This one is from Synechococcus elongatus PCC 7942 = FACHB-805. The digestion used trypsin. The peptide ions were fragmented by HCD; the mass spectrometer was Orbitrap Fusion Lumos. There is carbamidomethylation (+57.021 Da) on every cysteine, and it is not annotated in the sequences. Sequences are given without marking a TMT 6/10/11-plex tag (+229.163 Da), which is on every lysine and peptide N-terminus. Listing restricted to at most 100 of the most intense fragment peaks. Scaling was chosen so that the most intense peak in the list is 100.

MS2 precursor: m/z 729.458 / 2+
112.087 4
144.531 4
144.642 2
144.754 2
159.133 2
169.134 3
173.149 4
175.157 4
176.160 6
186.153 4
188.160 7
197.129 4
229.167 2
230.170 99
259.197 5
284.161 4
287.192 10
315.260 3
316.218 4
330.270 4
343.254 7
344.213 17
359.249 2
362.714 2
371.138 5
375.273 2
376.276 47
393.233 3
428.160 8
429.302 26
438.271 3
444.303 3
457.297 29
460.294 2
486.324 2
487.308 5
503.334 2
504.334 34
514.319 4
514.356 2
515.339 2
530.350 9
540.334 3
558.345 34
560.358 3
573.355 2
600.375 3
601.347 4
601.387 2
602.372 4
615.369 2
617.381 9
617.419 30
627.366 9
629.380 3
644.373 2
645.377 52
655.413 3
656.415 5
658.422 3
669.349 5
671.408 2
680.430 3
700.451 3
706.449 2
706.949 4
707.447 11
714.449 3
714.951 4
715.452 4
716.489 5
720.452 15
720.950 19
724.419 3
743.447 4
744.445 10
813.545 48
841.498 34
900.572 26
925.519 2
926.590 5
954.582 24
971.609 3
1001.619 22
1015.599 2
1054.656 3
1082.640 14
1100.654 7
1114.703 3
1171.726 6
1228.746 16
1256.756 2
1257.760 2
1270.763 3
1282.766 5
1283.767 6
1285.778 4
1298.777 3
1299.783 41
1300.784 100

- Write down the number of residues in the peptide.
  It has 10 residues.

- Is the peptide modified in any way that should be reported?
  No, none.

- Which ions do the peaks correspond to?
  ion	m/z
int PV-CO	169.13
int PV	197.13
tag ion	230.17
a1	259.20
int SPV	284.16
b1	287.19
a2	316.22
b2	344.21
y1-NH3	359.25
y1	376.28
a3	429.30
int PVLQ	438.27
b3	457.30
y2-H2O	486.32
y2-NH3	487.31
y2	504.33
a4	530.35
b4-H2O	540.33
b4	558.35
a5	617.38
y3	617.42
b5-H2O	627.37
b5	645.38
y4	716.49
p-H2O++	720.45
p-NH3++	720.95
b6-H2O	724.42
y5	813.55
b7	841.50
y6	900.57
a8	926.59
b8	954.58
y7	1001.62
a9	1054.66
b9	1082.64
y8	1114.70
y9	1171.73

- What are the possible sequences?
  GGLTSPVLQK [confident]

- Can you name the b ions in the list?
  b1, b2, b3, b4, b5, b7, b8 and b9.

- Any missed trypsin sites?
  Zero.

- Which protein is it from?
  ATPase (Synpcc7942_0564, Q31QS3), residues 227 to 236.